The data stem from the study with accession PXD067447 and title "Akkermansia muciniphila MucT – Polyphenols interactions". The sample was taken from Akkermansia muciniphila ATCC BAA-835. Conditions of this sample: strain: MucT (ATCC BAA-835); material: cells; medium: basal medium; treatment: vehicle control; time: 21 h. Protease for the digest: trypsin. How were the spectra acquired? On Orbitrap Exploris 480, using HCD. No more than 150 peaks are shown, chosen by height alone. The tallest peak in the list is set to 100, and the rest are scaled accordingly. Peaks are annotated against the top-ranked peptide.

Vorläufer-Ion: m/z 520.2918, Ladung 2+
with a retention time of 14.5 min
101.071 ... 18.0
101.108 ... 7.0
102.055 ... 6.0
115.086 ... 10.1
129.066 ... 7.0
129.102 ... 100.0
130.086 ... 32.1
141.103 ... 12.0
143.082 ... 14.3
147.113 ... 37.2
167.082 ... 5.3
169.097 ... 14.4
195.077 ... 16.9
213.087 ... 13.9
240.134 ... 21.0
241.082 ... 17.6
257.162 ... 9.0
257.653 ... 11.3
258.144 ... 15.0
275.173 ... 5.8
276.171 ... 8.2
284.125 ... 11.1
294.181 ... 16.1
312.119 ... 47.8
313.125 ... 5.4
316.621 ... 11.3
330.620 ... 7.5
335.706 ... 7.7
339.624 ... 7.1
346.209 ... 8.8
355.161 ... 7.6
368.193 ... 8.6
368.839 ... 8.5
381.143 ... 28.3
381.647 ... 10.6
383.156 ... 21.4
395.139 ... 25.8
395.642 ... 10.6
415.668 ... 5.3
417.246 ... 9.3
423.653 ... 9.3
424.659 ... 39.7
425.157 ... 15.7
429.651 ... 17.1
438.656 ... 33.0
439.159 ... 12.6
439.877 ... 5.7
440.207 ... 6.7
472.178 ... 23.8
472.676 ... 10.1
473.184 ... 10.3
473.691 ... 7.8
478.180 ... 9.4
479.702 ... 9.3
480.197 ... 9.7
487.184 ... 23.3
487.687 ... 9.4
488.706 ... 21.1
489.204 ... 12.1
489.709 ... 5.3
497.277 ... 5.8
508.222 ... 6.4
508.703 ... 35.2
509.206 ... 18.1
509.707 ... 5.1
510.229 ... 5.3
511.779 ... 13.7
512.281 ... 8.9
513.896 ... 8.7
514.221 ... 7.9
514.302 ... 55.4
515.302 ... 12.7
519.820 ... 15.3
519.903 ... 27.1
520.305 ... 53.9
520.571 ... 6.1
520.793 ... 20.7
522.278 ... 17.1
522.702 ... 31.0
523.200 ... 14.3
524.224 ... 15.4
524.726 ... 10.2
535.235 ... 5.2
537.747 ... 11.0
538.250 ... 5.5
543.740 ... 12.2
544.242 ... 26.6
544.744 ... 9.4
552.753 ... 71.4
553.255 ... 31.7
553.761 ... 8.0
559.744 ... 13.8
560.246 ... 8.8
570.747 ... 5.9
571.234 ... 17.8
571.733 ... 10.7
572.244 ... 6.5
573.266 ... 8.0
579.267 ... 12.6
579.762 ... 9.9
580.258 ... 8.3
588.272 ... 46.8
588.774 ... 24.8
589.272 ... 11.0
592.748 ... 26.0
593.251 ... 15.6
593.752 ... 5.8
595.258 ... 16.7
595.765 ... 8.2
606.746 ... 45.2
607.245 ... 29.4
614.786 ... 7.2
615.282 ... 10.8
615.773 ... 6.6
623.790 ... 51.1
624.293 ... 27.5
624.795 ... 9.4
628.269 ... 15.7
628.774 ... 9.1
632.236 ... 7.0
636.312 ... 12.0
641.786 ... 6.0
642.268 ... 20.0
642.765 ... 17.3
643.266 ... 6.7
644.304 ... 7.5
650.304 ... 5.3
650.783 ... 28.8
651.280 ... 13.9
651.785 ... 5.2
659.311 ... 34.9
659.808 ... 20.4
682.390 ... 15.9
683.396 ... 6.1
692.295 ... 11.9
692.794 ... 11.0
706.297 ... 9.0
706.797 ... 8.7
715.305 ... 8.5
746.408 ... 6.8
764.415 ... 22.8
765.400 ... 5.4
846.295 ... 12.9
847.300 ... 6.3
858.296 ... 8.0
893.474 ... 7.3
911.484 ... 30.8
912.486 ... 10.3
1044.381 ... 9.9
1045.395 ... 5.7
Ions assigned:
147.113  y1
294.181  y2
522.278  y4
636.312  y5
764.415  y6
911.484  y7
276.171  b2
746.408  b6
893.474  b7
129.102  y1-H2O
130.086  y1-NH3
101.108  a1
511.779  p-NH3++
512.281  p-NH3++ isotope
912.486  y7 isotope
Candidate: KFKNPMFK 90%
Modifications: none; Molecular formula: C50H78N12O10S; Bonds covered: 6 of 7; From protein: Peptidyl-prolyl cis-trans isomerase (Amuc_1282, B2URM2); Residues: 162-169; Protein's organism: Akkermansia muciniphila; Neutral mass: 1038.569 Da; Residues the ladder does not order: P5-M6